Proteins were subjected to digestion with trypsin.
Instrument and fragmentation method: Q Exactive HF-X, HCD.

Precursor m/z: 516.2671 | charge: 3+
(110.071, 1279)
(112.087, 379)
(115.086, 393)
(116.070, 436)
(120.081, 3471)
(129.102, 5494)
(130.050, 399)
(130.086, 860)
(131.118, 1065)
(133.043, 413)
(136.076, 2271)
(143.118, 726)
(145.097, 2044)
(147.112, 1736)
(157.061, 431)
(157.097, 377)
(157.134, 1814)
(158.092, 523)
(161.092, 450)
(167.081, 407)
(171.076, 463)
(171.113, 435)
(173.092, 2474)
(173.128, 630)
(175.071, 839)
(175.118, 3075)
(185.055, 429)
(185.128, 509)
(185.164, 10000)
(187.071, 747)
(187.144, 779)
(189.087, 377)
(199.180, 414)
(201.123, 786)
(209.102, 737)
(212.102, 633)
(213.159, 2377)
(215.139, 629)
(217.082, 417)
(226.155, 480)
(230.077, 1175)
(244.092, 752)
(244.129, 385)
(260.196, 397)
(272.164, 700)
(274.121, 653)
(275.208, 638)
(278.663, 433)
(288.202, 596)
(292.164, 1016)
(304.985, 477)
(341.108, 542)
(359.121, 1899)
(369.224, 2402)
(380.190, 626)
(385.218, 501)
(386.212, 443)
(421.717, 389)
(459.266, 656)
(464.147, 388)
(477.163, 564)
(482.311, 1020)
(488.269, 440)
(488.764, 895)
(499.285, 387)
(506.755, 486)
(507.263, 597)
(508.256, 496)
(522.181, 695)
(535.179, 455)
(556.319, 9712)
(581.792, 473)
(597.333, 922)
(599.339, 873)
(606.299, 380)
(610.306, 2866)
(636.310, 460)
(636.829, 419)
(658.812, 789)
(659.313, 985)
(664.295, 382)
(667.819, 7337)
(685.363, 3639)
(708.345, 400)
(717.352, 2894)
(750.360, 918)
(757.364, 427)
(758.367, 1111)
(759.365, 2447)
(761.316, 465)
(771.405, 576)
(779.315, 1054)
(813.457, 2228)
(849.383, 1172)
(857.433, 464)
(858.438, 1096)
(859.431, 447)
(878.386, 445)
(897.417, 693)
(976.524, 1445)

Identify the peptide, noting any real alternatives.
{"IVDGGEYKEPGGGIR": "very strong, 99%"}

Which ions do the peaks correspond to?
| m/z | ion |
|---|---|
| 175.118 | y1 |
| 288.202 | y2 |
| 459.266 | y5 |
| 556.319 | y6 |
| 278.663 | y6++ |
| 685.363 | y7 |
| 813.457 | y8 |
| 976.524 | y9 |
| 488.764 | y9++ |
| 581.792 | y11++ |
| 610.306 | y12++ |
| 667.819 | y13++ |
| 717.352 | y14++ |
| 213.159 | b2 |
| 158.092 | y1-NH3 |
| 385.218 | y4-NH3 |
| 658.812 | y13-H2O++ |
| 659.313 | y13-NH3++ |
| 708.345 | y14-H2O++ |
| 185.164 | a2 |
| 143.118 | int(GI-CO) |
| 171.113 | int(GI) |
| 187.071 | int(GE) |
| 212.102 | int(PGG) |
| 230.077 | int(DGG) |
| 244.092 | int(GGE) |
| 292.164 | int(YK) |
| 359.121 | int(DGGE) |
| 112.087 | imm. R-NH3 |
| 136.076 | imm. Y |

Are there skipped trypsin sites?
1 skipped, after K8.

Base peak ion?
The ion a2 accounts for m/z 185.164: the first 2 residues (IV), charge 1+, minus CO.

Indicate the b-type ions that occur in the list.
b2.

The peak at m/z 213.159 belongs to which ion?
m/z 213.159, ion b2, the first 2 residues (IV), charge 1+.